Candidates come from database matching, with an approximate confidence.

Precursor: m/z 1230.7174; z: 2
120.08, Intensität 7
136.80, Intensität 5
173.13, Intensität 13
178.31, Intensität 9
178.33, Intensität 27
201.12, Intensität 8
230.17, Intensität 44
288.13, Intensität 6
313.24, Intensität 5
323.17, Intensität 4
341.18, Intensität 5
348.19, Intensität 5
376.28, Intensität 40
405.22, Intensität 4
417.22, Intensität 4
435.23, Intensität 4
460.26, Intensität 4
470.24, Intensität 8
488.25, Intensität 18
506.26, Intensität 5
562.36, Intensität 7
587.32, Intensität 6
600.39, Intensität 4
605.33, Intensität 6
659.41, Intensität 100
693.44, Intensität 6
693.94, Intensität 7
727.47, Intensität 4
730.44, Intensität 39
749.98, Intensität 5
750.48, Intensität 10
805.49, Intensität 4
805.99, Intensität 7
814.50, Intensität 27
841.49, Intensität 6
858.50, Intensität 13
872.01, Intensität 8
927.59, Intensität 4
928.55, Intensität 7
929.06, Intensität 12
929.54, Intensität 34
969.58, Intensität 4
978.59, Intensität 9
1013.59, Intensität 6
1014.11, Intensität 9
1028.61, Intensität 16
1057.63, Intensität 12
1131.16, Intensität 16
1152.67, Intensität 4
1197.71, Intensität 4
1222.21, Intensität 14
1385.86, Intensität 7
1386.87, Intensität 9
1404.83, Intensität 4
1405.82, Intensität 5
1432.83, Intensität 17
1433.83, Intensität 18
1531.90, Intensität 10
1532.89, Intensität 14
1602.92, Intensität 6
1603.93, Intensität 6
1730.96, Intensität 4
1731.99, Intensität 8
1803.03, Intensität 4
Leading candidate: SIFSAVLDELK[+229.1629]VAQAPWK[+229.1629]
Est. probability: 99%
Mods: a TMT 6/10/11-plex tag on K11 and a TMT 6/10/11-plex tag on K18 | Molecular formula: C110[13C]8H188N24[15N]2O30 | Theoretical neutral mass: 2459.4194 Da | Precursor error: +0.4 ppm | Intensity explained: 77% | Backbone bonds with an ion: 16 of 17 | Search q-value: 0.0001 | Source protein: Carbamoyl-phosphate synthase [ammonia], mitochondrial (CPS1, P31327) | Organism: Homo sapiens | Precursor neutral mass: 2459.420 Da
Matched peaks:
120.08, Intensität 7 "immonium F"
136.80, Intensität 5 "?"
173.13, Intensität 13 "a2+"
178.31, Intensität 9 "?"
178.33, Intensität 27 "?"
201.12, Intensität 8 "b2+"
230.17, Intensität 44 "cleaved tag"
288.13, Intensität 6 "?"
313.24, Intensität 5 "?"
323.17, Intensität 4 "?"
341.18, Intensität 5 "?"
348.19, Intensität 5 "b3+"
376.28, Intensität 40 "y1+"
405.22, Intensität 4 "?"
417.22, Intensität 4 "b4-H2O+"
435.23, Intensität 4 "b4+"
460.26, Intensität 4 "?"
470.24, Intensität 8 "?"
488.25, Intensität 18 "b5-H2O+"
506.26, Intensität 5 "b5+"
562.36, Intensität 7 "y2+"
587.32, Intensität 6 "b6-H2O+"
600.39, Intensität 4 "int(ELK[+229.1629])"
605.33, Intensität 6 "b6+"
659.41, Intensität 100 "y3+"
693.44, Intensität 6 "?"
693.94, Intensität 7 "?"
727.47, Intensität 4 "?"
730.44, Intensität 39 "y4+"
749.98, Intensität 5 "y9++"
750.48, Intensität 10 "?"
805.49, Intensität 4 "y10-H2O++"
805.99, Intensität 7 "y10-NH3++"
814.50, Intensität 27 "y10++"
841.49, Intensität 6 "y5-NH3+"
858.50, Intensität 13 "y5+"
872.01, Intensität 8 "y11++"
927.59, Intensität 4 "?"
928.55, Intensität 7 "y12++"
929.06, Intensität 12 "y12++ isotope"
929.54, Intensität 34 "y6+"
969.58, Intensität 4 "y13-NH3++"
978.59, Intensität 9 "?"
1013.59, Intensität 6 "y14++"
1014.11, Intensität 9 "?"
1028.61, Intensität 16 "y7+"
1057.63, Intensität 12 "?"
1131.16, Intensität 16 "?"
1152.67, Intensität 4 "?"
1197.71, Intensität 4 "?"
1222.21, Intensität 14 "precursor-NH3++"
1385.86, Intensität 7 "y8+"
1386.87, Intensität 9 "y8+ isotope"
1404.83, Intensität 4 "a11+"
1405.82, Intensität 5 "a11+ isotope"
1432.83, Intensität 17 "b11+"
1433.83, Intensität 18 "b11+ isotope"
1531.90, Intensität 10 "b12+"
1532.89, Intensität 14 "b12+ isotope"
1602.92, Intensität 6 "b13+"
1603.93, Intensität 6 "b13+ isotope"
1730.96, Intensität 4 "b14+"
1731.99, Intensität 8 "?"
1803.03, Intensität 4 "?"

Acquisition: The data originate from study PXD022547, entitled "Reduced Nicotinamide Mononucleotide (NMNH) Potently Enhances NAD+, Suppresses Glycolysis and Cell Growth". The biological material was derived from Homo sapiens. Conditions of this sample: material: cultured cells. Cleaved with trypsin. Measured on Orbitrap Fusion Lumos (HCD).